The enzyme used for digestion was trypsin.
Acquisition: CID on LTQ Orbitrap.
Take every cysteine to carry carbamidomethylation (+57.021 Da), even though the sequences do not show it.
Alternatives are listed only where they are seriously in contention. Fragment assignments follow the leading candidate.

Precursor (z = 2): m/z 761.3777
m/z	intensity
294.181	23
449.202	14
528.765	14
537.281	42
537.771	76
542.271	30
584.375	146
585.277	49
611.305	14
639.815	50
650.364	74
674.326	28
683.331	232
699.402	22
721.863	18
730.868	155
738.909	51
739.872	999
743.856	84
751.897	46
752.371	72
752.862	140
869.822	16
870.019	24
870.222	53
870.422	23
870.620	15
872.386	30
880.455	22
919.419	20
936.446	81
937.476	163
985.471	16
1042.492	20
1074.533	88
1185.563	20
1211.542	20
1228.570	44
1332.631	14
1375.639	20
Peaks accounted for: y2 at 294.181; y9-H2O^2 at 528.765; y4 at 537.281; y9^2 at 537.771; b5 at 585.277; y10^2 at 611.305; y11^2 at 639.815; y5 at 650.364; y12-H2O^2 at 674.326; y12^2 at 683.331; p-H2O^2 at 752.371; p-NH3^2 at 752.862; b8 at 872.386; y7 at 880.455; y8 at 937.476; b9 at 985.471; b10 at 1042.492; y9 at 1074.533; b11 at 1228.570; b12 at 1375.639
Possible sequences:
  [+43.0058]-LSGFHGTELGWFK (prob. 85%)
PTMs: carbamylation on the N-terminus
Formula: C72H100N18O19
Calculated monoisotopic mass: 1520.7412 Da
Precursor error: -0.2 ppm